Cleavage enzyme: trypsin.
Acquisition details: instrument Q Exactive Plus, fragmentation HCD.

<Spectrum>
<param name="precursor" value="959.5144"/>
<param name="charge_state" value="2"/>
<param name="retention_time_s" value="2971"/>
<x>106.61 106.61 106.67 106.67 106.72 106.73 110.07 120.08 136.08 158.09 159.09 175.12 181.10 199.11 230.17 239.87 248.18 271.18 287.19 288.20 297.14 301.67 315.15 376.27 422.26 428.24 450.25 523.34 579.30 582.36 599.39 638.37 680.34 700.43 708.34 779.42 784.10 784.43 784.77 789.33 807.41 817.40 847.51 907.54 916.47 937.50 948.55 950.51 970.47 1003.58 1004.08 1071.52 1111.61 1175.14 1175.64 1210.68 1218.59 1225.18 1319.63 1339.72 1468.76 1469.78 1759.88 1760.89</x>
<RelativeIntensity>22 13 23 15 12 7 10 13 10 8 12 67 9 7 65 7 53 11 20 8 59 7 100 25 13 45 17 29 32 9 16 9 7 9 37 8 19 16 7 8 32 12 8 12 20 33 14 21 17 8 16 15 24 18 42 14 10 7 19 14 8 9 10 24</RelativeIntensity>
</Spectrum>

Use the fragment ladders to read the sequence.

Precursor (2+) at m/z 959.5144: neutral mass 1917.014 Da.

y series, C-terminal residue first, counted from water plus a proton (19.018):
y1 175.12: +156.10 = R
y2 288.20: +113.08 = L/I
y(n) 599.39: +311.19 = a gap of unknown composition
y(n) 700.43: +101.04 = T
y(n) 847.51: +147.08 = F
y(n) 948.55: +101.04 = T
y(n) 1111.61: +163.06 = Y
y(n) 1210.68: +99.07 = V
y(n) 1339.72: +129.04 = E
y(n) 1468.76: +129.04 = E
Last y -> MH+ (whole peptide): 449.26 = possibly G + Y, after taking off the terminal +229.16 (order not shown)

b ladder, starting at 1.007 for a proton, read from the N-terminus:
b1 287.19: +286.18 = G with the terminal +229.16
b2 450.25: +163.06 = Y
b3 579.30: +129.05 = E
b4 708.34: +129.04 = E
b5 807.41: +99.07 = V
b6 970.47: +163.06 = Y
b7 1071.52: +101.05 = T
b8 1218.59: +147.07 = F
b9 1319.63: +101.04 = T

Reading, N- to C-terminus: (tmt)-GYEEVYTFT<311.19>LR (unresolved stretches are given as masses). L stands for leucine or isoleucine, which have the same mass.

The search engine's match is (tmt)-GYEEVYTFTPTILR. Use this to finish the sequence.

Gap 311.19 -> PTI (311.185)
The whole peptide comes to 1917.009 Da, against 1917.014 measured.

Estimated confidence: 99%
Marked peaks: 120.08 imm(F), 136.08 imm(Y), 158.09 y1-NH3, 175.12 y1, 230.17 cleaved tag, 271.18 y2-NH3, 287.19 b1, 288.20 y2, 422.26 a2, 450.25 b2, 579.30 b3, 582.36 y5-NH3, 599.39 y5, 680.34 a4, 700.43 y6, 708.34 b4, 779.42 a5, 807.41 b5, 847.51 y7, 948.55 y8, 950.51 prec-H2O(2+), 970.47 b6, 1071.52 b7, 1111.61 y9, 1210.68 y10, 1218.59 b8, 1319.63 b9, 1339.72 y11, 1468.76 y12